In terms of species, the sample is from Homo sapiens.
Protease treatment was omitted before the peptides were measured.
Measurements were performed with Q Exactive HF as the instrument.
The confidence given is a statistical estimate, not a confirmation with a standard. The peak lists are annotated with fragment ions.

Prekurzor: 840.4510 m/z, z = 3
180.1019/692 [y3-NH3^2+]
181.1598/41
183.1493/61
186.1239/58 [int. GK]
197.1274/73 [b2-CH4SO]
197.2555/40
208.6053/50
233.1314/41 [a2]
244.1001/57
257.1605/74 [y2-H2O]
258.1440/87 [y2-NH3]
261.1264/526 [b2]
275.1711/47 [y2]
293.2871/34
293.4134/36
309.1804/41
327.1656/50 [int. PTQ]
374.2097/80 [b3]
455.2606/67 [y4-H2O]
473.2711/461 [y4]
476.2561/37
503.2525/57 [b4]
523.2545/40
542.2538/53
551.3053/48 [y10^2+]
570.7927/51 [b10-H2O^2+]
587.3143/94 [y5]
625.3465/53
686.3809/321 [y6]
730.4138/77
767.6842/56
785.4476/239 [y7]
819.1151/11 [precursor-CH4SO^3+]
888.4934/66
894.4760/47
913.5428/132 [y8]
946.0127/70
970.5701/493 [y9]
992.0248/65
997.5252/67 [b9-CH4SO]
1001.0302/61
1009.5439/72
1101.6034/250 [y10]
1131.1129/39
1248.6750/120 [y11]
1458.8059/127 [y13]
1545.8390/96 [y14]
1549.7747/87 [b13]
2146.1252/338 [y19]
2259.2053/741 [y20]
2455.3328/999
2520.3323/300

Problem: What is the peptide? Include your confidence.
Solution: LM(ox)IEQNTKSPLFMGKVVNPTQK, 99%